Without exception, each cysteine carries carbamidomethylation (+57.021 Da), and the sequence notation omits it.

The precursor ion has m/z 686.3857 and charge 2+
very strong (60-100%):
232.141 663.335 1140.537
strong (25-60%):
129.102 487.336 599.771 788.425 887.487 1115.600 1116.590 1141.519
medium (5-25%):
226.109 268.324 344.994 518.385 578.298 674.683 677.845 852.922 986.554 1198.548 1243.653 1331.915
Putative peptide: KQEVVEGDLRAK
ID confidence: very high
Modified residues: none | Molecular formula: C58H102N18O20 | Error: +3.7 ppm | Bonds covered: 6 of 11 | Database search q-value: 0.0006 | Measured neutral mass: 1370.757 Da | Residues the ladder does not order: E6-D8, L9-K12
Interpreted peaks: 129.102 is y1-18, 487.336 is y4, 788.425 is y7, 887.487 is y8, 986.554 is y9, 1115.600 is y10, 1243.653 is y11

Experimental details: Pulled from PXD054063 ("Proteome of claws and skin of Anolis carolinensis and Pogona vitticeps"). The study covers Anolis carolinensis and Pogona vitticeps. Sample details: material: back skin. The enzyme used for digestion was trypsin. Tandem mass spectra were obtained on Orbitrap Exploris 480 by means of HCD fragmentation.